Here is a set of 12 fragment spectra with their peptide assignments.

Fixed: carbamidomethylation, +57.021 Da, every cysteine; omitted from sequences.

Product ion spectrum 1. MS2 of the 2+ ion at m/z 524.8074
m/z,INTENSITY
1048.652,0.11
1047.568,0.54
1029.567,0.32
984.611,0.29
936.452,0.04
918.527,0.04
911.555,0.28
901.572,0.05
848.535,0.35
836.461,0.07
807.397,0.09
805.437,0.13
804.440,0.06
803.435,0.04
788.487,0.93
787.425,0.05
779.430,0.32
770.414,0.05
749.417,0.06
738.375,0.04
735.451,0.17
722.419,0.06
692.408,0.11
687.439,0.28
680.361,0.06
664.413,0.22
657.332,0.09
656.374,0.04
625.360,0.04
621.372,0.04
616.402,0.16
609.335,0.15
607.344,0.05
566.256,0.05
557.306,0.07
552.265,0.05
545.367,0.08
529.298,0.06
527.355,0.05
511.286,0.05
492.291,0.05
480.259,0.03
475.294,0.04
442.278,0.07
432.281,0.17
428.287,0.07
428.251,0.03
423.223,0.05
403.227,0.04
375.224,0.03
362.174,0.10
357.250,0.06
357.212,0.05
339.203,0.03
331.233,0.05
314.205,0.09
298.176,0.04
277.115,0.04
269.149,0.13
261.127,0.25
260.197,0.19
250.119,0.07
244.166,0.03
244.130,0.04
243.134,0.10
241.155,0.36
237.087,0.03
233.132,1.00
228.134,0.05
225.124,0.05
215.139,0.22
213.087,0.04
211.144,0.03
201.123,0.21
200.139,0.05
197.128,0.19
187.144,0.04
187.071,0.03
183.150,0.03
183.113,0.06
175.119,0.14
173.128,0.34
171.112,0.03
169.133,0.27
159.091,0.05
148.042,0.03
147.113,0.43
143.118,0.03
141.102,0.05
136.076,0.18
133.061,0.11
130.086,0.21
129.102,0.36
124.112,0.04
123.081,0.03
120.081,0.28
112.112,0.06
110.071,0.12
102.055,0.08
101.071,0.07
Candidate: M[Oxidation]ITAAITALK (99%)
Calculated monoisotopic mass: 1047.5998 Da; Bonds covered: 9 of 9; Order taken from the database: none
Assigned peaks: 147.113 = y1+, 260.197 = y2+, 331.233 = y3+, 432.281 = y4+, 545.367 = y5+, 616.402 = y6+, 687.439 = y7+, 788.487 = y8+, 901.572 = y9+, 261.127 = b2+, 362.174 = b3+, 129.102 = y1-H2O+, 130.086 = y1-NH3+, 314.205 = y3-NH3+, 527.355 = y5-H2O+, 197.128 = b2-CH4SO+, 298.176 = b3-CH4SO+, 233.132 = a2+, 244.130 = int TAA, 357.212 = int ITAA

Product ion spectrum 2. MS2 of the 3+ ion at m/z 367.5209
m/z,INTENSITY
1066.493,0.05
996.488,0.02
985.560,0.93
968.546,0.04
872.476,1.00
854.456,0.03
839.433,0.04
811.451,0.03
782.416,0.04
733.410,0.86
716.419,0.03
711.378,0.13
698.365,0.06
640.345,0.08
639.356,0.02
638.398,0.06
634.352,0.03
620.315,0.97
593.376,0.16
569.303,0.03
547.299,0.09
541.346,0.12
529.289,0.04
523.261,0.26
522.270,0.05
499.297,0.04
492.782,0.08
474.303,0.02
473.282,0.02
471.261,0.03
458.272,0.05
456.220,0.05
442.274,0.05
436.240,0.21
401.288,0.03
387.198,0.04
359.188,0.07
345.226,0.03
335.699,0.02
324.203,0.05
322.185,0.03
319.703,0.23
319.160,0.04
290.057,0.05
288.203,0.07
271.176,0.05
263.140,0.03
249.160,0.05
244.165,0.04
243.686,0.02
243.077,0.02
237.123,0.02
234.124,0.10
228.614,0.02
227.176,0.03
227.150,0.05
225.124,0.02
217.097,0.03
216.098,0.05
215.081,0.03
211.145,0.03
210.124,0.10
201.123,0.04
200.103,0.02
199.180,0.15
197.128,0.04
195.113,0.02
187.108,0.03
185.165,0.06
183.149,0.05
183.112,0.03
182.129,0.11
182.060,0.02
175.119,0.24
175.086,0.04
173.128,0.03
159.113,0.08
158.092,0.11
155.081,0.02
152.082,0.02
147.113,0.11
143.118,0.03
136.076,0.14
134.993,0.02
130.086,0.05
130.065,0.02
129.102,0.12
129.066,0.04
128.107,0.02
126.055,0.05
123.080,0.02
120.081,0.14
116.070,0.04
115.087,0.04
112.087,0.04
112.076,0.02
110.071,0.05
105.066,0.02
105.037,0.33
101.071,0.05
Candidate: NFGAAAIHGDK (90%)
Calculated monoisotopic mass: 1099.5411 Da; Bonds covered: 8 of 10; Order taken from the database: N1-F2, G9-D10
Assigned peaks: 147.113 = y1+, 319.160 = y3+, 456.220 = y4+, 228.614 = y4++, 569.303 = y5+, 640.345 = y6+, 711.378 = y7+, 782.416 = y8+, 839.433 = y9+, 129.102 = y1-H2O+, 130.086 = y1-NH3+, 234.124 = a2+, 110.071 = immonium H, 120.081 = immonium F

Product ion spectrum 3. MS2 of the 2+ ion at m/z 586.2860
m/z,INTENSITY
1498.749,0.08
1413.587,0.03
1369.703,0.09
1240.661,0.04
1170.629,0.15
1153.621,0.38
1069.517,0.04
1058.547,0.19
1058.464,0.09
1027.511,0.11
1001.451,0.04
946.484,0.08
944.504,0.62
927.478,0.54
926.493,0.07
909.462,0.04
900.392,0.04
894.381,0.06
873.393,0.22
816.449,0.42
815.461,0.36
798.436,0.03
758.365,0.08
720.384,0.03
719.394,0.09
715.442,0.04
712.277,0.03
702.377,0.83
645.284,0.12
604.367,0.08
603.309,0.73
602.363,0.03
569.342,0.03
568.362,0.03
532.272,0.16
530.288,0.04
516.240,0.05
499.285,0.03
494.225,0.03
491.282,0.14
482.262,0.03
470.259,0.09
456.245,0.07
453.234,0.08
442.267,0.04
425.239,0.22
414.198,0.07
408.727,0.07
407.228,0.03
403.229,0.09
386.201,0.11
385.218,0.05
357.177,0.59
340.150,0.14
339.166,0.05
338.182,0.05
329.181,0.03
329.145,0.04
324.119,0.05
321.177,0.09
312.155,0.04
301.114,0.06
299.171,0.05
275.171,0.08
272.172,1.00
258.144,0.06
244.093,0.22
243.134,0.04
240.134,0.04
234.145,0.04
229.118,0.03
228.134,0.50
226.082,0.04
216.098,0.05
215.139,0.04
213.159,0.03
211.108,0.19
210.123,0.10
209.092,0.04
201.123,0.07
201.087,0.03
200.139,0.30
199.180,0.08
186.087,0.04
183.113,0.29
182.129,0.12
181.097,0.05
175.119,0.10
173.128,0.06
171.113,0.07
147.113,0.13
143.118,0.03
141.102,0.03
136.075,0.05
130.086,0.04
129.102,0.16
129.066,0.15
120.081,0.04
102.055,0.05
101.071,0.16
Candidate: IGQDLEEDPR (99%)
Calculated monoisotopic mass: 1170.5517 Da; Bonds covered: 8 of 9; Order taken from the database: E7-D8
Assigned peaks: 175.119 = y1+, 272.172 = y2+, 516.240 = y4+, 645.284 = y5+, 758.365 = y6+, 873.393 = y7+, 1001.451 = y8+, 1058.464 = y9+, 171.113 = b2+, 299.171 = b3+, 414.198 = b4+, 900.392 = b8+, 143.118 = a2+, 386.201 = a4+, 101.071 = immonium Q, 102.055 = immonium E

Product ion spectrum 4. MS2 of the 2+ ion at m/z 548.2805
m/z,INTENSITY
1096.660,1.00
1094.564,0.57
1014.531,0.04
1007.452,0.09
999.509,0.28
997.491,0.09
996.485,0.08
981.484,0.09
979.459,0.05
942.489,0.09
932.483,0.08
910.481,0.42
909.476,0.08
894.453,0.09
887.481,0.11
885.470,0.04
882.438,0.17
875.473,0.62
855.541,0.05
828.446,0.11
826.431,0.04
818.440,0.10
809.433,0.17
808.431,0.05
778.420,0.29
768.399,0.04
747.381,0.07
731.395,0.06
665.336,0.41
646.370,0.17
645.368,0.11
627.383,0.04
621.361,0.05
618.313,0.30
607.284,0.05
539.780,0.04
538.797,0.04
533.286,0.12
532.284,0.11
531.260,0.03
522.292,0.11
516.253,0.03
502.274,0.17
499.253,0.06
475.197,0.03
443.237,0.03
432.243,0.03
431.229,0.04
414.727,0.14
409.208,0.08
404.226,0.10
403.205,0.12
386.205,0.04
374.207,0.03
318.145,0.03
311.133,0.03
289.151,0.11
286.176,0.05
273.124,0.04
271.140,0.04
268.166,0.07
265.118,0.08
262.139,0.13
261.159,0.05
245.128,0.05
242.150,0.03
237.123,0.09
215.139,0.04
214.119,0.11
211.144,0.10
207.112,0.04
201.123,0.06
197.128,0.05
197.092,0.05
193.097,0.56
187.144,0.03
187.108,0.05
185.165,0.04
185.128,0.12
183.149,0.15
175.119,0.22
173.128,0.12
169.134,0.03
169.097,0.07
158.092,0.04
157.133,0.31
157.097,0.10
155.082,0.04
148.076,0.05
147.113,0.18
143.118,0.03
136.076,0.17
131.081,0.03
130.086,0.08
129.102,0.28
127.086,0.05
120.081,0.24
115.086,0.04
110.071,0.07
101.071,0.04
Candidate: VNNM[Oxidation]VLFDK (90%)
Calculated monoisotopic mass: 1094.5430 Da; Bonds covered: 8 of 8; Order taken from the database: none
Assigned peaks: 147.113 = y1+, 262.139 = y2+, 409.208 = y3+, 522.292 = y4+, 621.361 = y5+, 768.399 = y6+, 882.438 = y7+, 996.485 = y8+, 214.119 = b2+, 475.197 = b4+, 129.102 = y1-H2O+, 130.086 = y1-NH3+, 818.440 = y7-CH4SO+, 932.483 = y8-CH4SO+, 979.459 = y8-NH3+, 197.092 = b2-NH3+, 311.133 = b3-NH3+, 120.081 = immonium F, 997.491 = y8+ isotope

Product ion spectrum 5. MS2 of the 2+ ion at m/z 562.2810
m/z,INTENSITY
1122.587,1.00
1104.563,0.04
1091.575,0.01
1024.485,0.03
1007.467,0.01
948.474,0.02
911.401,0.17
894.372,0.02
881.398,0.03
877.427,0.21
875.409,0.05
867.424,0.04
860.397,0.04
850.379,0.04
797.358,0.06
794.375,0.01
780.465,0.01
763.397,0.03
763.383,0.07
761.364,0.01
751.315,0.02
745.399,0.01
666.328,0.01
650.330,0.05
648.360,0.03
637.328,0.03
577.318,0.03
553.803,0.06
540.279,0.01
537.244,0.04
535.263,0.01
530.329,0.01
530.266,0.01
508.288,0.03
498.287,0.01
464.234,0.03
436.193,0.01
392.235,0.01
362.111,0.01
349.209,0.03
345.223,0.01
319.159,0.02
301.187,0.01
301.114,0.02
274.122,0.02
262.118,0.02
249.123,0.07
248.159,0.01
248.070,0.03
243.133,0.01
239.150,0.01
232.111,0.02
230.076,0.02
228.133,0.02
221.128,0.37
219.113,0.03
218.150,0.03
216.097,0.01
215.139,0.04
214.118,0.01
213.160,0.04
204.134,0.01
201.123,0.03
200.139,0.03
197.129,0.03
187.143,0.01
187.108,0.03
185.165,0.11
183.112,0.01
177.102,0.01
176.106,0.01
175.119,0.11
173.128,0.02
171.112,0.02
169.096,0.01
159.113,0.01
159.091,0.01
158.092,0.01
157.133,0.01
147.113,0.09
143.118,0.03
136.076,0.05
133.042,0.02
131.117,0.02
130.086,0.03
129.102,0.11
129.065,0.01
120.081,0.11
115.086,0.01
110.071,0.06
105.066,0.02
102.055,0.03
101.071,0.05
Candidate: VLNCEYAVR (99%)
Calculated monoisotopic mass: 1122.5492 Da; Bonds covered: 8 of 8; Order taken from the database: none
Assigned peaks: 175.119 = y1+, 345.223 = y3+, 508.288 = y4+, 637.328 = y5+, 797.358 = y6+, 911.401 = y7+, 1024.485 = y8+, 213.160 = b2+, 850.379 = b7+, 158.092 = y1-NH3+, 894.372 = y7-NH3+, 1007.467 = y8-NH3+, 185.165 = a2+, 102.055 = immonium E, 133.042 = immonium C(cam), 136.076 = immonium Y

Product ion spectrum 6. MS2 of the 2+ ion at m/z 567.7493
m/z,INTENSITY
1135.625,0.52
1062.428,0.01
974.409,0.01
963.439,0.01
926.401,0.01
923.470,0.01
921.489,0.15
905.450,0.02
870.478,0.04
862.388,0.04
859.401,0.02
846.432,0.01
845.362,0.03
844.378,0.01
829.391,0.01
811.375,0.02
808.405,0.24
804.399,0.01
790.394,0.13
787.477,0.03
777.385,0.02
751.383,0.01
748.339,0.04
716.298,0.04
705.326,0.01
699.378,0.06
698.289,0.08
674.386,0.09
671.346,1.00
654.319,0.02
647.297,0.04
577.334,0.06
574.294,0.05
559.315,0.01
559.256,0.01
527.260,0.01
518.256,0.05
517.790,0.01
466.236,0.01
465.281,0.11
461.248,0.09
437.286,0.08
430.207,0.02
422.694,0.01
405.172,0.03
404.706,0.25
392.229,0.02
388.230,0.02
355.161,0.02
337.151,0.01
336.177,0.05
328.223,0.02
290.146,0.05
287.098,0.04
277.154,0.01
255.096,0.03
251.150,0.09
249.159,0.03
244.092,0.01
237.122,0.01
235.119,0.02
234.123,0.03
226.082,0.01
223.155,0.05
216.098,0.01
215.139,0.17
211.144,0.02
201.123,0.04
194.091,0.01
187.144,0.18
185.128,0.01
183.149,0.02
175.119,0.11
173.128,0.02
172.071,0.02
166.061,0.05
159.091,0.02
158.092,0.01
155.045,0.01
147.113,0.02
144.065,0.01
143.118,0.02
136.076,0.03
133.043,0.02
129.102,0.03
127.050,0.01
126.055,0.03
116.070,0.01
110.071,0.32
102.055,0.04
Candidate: [Acetyl]-TENTEIDDR (90%)
Calculated monoisotopic mass: 1133.4837 Da; Bonds covered: 8 of 8; Order taken from the database: none
Assigned peaks: 175.119 = y1+, 290.146 = y2+, 405.172 = y3+, 518.256 = y4+, 647.297 = y5+, 748.339 = y6+, 862.388 = y7+, 144.065 = b1+, 158.092 = y1-NH3+, 844.378 = y7-H2O+, 422.694 = y7-H2O++, 974.409 = y8-NH3+, 255.096 = b2-H2O+, 116.070 = a1+, 102.055 = immonium E

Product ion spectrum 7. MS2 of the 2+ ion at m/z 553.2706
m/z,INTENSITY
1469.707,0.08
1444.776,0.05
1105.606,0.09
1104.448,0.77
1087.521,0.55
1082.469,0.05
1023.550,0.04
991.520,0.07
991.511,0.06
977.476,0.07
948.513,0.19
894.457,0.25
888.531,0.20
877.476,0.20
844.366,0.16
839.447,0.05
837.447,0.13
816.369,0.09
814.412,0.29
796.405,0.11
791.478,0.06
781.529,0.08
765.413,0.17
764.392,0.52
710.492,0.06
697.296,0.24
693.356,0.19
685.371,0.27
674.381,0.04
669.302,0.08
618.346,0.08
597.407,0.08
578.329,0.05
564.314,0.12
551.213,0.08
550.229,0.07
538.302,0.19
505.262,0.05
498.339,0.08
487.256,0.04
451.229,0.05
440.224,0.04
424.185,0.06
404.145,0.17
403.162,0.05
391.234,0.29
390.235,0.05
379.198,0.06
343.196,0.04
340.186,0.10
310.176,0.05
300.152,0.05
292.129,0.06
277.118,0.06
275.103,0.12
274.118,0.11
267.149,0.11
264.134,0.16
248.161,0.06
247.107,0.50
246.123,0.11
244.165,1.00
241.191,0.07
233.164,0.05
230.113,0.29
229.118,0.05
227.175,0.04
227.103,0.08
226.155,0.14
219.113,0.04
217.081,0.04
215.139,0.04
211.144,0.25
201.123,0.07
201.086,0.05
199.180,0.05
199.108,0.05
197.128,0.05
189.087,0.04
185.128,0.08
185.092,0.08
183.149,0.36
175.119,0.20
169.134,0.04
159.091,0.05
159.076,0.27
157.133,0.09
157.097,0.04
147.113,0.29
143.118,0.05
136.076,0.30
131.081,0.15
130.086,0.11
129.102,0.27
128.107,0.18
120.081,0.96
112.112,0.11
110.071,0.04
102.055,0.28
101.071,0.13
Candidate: QYEFFFPK (99%)
Calculated monoisotopic mass: 1104.5280 Da; Bonds covered: 7 of 7; Order taken from the database: none
Assigned peaks: 147.113 = y1+, 244.165 = y2+, 391.234 = y3+, 538.302 = y4+, 685.371 = y5+, 814.412 = y6+, 977.476 = y7+, 292.129 = b2+, 129.102 = y1-H2O+, 130.086 = y1-NH3+, 226.155 = y2-H2O+, 796.405 = y6-H2O+, 274.118 = b2-H2O+, 275.103 = b2-NH3+, 403.162 = b3-H2O+, 404.145 = b3-NH3+, 550.229 = b4-H2O+, 551.213 = b4-NH3+, 697.296 = b5-H2O+, 844.366 = b6-H2O+, 101.071 = a1+, 264.134 = a2+, 424.185 = int EFF, 102.055 = immonium E, 120.081 = immonium F, 136.076 = immonium Y

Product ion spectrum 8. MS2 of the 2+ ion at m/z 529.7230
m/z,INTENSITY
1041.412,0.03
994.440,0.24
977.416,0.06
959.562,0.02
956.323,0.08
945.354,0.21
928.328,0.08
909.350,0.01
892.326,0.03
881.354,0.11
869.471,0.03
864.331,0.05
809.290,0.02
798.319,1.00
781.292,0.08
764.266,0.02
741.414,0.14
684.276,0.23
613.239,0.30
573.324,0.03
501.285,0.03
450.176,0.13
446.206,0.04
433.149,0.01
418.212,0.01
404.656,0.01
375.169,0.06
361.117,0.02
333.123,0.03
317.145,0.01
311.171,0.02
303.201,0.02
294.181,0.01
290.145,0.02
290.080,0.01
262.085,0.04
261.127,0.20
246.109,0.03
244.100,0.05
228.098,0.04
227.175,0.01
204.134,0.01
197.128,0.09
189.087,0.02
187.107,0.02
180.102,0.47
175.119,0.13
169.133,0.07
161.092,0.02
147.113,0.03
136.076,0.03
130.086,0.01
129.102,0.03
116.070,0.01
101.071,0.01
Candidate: LM[Oxidation]NAYCDR (99%)
Calculated monoisotopic mass: 1057.4321 Da; Bonds covered: 7 of 7; Order taken from the database: none
Assigned peaks: 175.119 = y1+, 290.145 = y2+, 450.176 = y3+, 613.239 = y4+, 684.276 = y5+, 798.319 = y6+, 945.354 = y7+, 261.127 = b2+, 375.169 = b3+, 446.206 = b4+, 433.149 = y3-NH3+, 781.292 = y6-NH3+, 881.354 = y7-CH4SO+, 928.328 = y7-NH3+, 197.128 = b2-CH4SO+, 311.171 = b3-CH4SO+, 418.212 = a4+, 262.085 = int M[Oxidation]N, 333.123 = int M[Oxidation]NA, 136.076 = immonium Y

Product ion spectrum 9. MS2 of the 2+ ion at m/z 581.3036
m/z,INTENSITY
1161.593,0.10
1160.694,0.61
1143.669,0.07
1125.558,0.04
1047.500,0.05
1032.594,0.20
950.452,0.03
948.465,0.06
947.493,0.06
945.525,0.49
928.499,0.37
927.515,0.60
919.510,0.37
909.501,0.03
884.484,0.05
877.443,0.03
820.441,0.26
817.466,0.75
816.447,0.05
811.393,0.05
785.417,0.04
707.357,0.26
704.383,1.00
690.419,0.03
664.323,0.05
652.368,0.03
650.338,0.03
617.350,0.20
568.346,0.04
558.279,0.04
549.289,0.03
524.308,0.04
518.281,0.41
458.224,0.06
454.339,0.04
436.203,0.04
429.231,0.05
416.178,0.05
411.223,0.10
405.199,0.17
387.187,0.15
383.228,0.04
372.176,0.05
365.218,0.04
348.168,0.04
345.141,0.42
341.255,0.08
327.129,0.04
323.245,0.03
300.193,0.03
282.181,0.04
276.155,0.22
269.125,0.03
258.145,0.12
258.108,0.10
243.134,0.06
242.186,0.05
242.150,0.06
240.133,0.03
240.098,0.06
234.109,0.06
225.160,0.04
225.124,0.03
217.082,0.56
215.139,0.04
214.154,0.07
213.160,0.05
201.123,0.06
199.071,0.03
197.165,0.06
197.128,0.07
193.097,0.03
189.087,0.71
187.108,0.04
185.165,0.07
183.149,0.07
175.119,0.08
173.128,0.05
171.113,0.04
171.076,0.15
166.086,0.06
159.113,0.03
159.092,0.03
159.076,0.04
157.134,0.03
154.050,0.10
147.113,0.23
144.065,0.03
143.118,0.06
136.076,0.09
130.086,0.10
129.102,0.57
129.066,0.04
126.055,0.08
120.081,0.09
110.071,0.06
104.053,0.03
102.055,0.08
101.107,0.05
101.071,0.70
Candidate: SEQLSVLEEK (99%)
Calculated monoisotopic mass: 1160.5925 Da; Bonds covered: 8 of 9; Order taken from the database: S1-E2
Assigned peaks: 147.113 = y1+, 276.155 = y2+, 405.199 = y3+, 518.281 = y4+, 617.350 = y5+, 704.383 = y6+, 817.466 = y7+, 945.525 = y8+, 217.082 = b2+, 345.141 = b3+, 458.224 = b4+, 129.102 = y1-H2O+, 130.086 = y1-NH3+, 258.145 = y2-H2O+, 387.187 = y3-H2O+, 927.515 = y8-H2O+, 928.499 = y8-NH3+, 199.071 = b2-H2O+, 327.129 = b3-H2O+, 189.087 = a2+, 1161.593 = p+, 159.113 = int SV-CO, 173.128 = int LS-CO, 185.165 = int VL-CO, 187.108 = int SV, 201.123 = int LS, 213.160 = int VL, 214.154 = int QL-CO, 215.139 = int LE-CO, 225.124 = int LE-H2O, 240.098 = int EQ-H2O, 242.150 = int QL, 243.134 = int LE, 258.108 = int EQ, 282.181 = int LSV-H2O, 300.193 = int LSV, 372.176 = int LEE, 429.231 = int SVLE, 101.071 = immonium Q, 101.107 = immonium K, 102.055 = immonium E

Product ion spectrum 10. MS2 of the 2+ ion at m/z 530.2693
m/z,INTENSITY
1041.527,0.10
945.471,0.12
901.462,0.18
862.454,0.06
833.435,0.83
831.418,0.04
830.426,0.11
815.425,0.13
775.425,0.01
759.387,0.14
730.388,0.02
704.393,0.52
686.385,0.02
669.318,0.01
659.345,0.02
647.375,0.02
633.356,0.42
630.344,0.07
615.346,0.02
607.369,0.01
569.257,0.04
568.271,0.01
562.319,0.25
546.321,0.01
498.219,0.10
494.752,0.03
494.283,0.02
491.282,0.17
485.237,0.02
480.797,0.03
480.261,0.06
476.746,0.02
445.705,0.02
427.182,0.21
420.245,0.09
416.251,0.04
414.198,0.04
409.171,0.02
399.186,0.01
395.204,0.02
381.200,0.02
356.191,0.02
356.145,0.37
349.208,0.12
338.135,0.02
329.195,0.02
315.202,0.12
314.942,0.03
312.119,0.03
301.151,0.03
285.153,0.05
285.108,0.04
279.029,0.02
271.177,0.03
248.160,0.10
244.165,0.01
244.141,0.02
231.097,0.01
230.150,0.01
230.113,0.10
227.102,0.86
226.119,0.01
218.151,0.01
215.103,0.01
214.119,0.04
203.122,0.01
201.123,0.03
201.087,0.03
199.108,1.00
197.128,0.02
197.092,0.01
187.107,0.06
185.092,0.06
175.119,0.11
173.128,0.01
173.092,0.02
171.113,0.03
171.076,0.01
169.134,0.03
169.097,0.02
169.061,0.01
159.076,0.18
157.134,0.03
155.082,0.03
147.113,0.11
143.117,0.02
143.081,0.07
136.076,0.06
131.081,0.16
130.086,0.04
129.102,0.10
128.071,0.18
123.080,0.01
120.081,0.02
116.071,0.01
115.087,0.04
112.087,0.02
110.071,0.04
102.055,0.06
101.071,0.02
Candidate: SAAAEDVTPAK (90%)
Calculated monoisotopic mass: 1058.5244 Da; Bonds covered: 8 of 10; Order taken from the database: S1-A2, D6-V7
Assigned peaks: 147.113 = y1+, 218.151 = y2+, 315.202 = y3+, 416.251 = y4+, 630.344 = y6+, 759.387 = y7+, 830.426 = y8+, 901.462 = y9+, 159.076 = b2+, 230.113 = b3+, 301.151 = b4+, 129.102 = y1-H2O+, 130.086 = y1-NH3+, 201.123 = y2-NH3+, 131.081 = a2+, 102.055 = immonium E

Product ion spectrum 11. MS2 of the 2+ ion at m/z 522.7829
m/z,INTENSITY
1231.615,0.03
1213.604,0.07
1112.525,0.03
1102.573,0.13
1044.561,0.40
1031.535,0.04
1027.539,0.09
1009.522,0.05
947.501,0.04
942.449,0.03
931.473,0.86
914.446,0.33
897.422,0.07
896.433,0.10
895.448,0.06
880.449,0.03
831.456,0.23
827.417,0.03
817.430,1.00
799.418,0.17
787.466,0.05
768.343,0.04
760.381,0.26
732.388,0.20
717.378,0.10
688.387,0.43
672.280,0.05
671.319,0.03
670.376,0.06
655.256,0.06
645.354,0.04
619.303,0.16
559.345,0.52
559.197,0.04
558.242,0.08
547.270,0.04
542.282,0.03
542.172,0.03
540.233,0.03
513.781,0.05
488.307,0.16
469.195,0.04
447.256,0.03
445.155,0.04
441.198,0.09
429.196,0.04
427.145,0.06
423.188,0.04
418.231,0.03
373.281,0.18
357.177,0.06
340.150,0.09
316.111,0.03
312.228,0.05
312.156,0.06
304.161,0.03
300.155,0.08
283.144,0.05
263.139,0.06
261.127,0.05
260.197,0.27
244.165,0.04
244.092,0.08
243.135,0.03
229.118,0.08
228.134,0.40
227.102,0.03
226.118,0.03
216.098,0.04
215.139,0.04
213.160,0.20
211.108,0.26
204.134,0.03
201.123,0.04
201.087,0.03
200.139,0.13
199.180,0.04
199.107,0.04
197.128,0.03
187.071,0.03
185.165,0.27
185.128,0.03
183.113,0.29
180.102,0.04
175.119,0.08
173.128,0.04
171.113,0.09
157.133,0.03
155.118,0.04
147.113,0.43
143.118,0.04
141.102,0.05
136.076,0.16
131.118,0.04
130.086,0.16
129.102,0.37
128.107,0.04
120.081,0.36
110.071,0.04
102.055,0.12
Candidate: LNEEADLLK (99%)
Calculated monoisotopic mass: 1043.5499 Da; Bonds covered: 8 of 8; Order taken from the database: none
Assigned peaks: 147.113 = y1+, 260.197 = y2+, 373.281 = y3+, 488.307 = y4+, 559.345 = y5+, 688.387 = y6+, 817.430 = y7+, 931.473 = y8+, 228.134 = b2+, 357.177 = b3+, 672.280 = b6+, 129.102 = y1-H2O+, 130.086 = y1-NH3+, 670.376 = y6-H2O+, 799.418 = y7-H2O+, 914.446 = y8-NH3+, 211.108 = b2-NH3+, 340.150 = b3-NH3+, 469.195 = b4-NH3+, 540.233 = b5-NH3+, 655.256 = b6-NH3+, 768.343 = b7-NH3+, 200.139 = a2+, 513.781 = p-H2O++, 1044.561 = p+, 187.071 = int AD, 201.087 = int EA, 201.123 = int DL-CO, 216.098 = int NE-CO, 229.118 = int DL, 244.092 = int NE, 300.155 = int ADL, 316.111 = int EAD, 429.196 = int EADL, 445.155 = int EEAD, 102.055 = immonium E

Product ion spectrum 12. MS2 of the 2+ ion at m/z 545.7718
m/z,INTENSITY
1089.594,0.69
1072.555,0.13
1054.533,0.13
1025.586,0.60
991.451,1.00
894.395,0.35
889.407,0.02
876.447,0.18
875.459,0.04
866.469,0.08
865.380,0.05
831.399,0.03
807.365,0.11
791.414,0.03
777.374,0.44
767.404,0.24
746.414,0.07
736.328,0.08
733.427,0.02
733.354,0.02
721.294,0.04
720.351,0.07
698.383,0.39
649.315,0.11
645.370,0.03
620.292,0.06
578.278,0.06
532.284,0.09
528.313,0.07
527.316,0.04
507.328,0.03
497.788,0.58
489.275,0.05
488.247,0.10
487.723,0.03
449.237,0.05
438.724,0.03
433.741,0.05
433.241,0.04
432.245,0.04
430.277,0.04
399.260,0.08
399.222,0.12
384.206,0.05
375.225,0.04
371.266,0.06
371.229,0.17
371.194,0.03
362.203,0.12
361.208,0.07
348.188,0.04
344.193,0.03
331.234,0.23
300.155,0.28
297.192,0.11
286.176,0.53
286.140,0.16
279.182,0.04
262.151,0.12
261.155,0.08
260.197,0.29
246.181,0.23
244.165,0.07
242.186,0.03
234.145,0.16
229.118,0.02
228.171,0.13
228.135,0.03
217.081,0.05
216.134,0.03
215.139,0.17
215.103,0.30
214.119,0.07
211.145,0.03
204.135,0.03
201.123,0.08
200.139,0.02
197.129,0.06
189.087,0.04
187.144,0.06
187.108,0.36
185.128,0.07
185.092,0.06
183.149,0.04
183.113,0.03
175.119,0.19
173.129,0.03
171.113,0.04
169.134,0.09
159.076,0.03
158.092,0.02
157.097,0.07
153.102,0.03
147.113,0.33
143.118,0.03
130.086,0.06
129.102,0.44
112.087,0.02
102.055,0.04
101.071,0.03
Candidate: DVVGAAETGSGK (98%)
Calculated monoisotopic mass: 1089.5302 Da; Bonds covered: 9 of 11; Order taken from the database: D1-V2, G9-S10
Assigned peaks: 147.113 = y1+, 204.135 = y2+, 348.188 = y4+, 449.237 = y5+, 578.278 = y6+, 649.315 = y7+, 720.351 = y8+, 777.374 = y9+, 876.447 = y10+, 438.724 = y10++, 215.103 = b2+, 371.194 = b4+, 129.102 = y1-H2O+, 130.086 = y1-NH3+, 187.108 = a2+, 286.176 = a3+, 228.135 = int VGA, 102.055 = immonium E

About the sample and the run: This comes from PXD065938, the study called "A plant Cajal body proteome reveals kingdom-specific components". Source species: Nicotiana benthamiana. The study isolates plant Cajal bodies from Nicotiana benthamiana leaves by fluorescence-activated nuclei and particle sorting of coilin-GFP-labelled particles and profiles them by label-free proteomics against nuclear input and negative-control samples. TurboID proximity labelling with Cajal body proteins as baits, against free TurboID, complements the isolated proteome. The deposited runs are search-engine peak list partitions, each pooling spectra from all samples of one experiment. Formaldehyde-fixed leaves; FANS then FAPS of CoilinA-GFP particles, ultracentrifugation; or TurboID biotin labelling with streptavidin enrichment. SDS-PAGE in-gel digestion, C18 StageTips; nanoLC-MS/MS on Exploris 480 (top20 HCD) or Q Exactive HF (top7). The protein sample was treated with trypsin for digestion. The software merged each recognised isotope cluster into one peak at charge 1.